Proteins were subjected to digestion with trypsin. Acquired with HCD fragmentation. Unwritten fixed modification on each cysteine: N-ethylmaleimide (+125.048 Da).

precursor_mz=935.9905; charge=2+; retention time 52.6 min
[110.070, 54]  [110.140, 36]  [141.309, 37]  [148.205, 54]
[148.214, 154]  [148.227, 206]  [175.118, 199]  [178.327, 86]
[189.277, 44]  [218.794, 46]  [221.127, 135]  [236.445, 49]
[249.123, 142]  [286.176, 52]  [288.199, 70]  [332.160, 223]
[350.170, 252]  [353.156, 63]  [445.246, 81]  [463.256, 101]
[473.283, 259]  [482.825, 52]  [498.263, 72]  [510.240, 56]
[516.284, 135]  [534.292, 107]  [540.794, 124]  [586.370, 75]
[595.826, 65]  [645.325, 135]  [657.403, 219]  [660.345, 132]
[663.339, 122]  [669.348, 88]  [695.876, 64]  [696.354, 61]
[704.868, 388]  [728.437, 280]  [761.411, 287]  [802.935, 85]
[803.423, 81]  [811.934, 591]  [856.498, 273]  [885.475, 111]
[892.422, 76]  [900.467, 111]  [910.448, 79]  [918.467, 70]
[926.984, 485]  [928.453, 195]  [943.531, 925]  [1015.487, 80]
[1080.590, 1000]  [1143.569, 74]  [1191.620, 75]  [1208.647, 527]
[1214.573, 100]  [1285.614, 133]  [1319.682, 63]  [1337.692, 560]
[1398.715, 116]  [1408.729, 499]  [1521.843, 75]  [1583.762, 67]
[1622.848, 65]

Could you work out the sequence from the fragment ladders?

Precursor neutral mass is 1869.966 Da (m/z 935.9905, charge state 2+).

Beginning at water plus a proton (19.018), read the y ions from the C-terminus:
y1 175.118: +156.100 = R
y2 288.199: +113.081 = L/I
y4 473.283: +185.084 = a gap that fits A + N, or G + Q (order open)
y5 586.370: +113.087 = L/I
y6 657.403: +71.033 = A
y7 728.437: +71.034 = A
y8 856.498: +128.061 = Q
y9 943.531: +87.033 = S
y10 1080.590: +137.059 = H
y11 1208.647: +128.057 = Q
y12 1337.692: +129.045 = E
y13 1408.729: +71.037 = A
y15 1622.848: +214.119 = a gap that fits L/I + T (order open)
Mass difference, last y ion to MH+: 248.13 = a gap that fits F + T (order open)

b-ion ladder, read starting at the N-terminus, from a single proton (1.007):
b2 249.123: +248.116 = a gap that fits F + T (order open)
b3 350.170: +101.047 = T
b4 463.256: +113.086 = L/I
b5 534.292: +71.036 = A
b6 663.339: +129.047 = E
b8 928.453: +265.114 = a gap that fits H + Q (order open)
b9 1015.487: +87.034 = S
b11 1214.573: +199.086 = a gap that fits A + Q (order open)
b12 1285.614: +71.041 = A
b13 1398.715: +113.101 = L/I

The steps fix <248.116>TLAEQHSQAAL<185.084>LR, where a mass stands for residues that they leave open. L stands for leucine or isoleucine, which have the same mass.

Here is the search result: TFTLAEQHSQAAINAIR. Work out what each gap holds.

248.116 = TF (calculated 248.116)
185.084 = NA (calculated 185.080)
Its calculated mass is 1869.970 Da, and the precursor gives 1869.966.

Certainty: almost certain
Ion assignments: 175.118 is y1; 288.199 is y2; 473.283 is y4; 586.370 is y5; 657.403 is y6; 728.437 is y7; 856.498 is y8; 943.531 is y9; 1080.590 is y10; 540.794 is y10++; 1208.647 is y11; 1337.692 is y12; 669.348 is y12++; 1408.729 is y13; 704.868 is y13++; 761.411 is y14++; 1622.848 is y15; 811.934 is y15++; 885.475 is y16++; 249.123 is b2; 350.170 is b3; 463.256 is b4; 534.292 is b5; 663.339 is b6; 928.453 is b8; 1015.487 is b9; 1214.573 is b11; 1285.614 is b12; 1398.715 is b13; 1583.762 is b15; 1191.620 is y11-NH3; 595.826 is y11-H2O++; 1319.682 is y12-H2O; 660.345 is y12-H2O++; 696.354 is y13-NH3++; 802.935 is y15-H2O++; 803.423 is y15-NH3++; 332.160 is b3-H2O; 445.246 is b4-H2O; 516.284 is b5-H2O; 645.325 is b6-H2O; 910.448 is b8-H2O; 221.127 is a2; 926.984 is precursor-H2O++; 286.176 is int(TLA); 353.156 is int(QHS); 110.070 is H immonium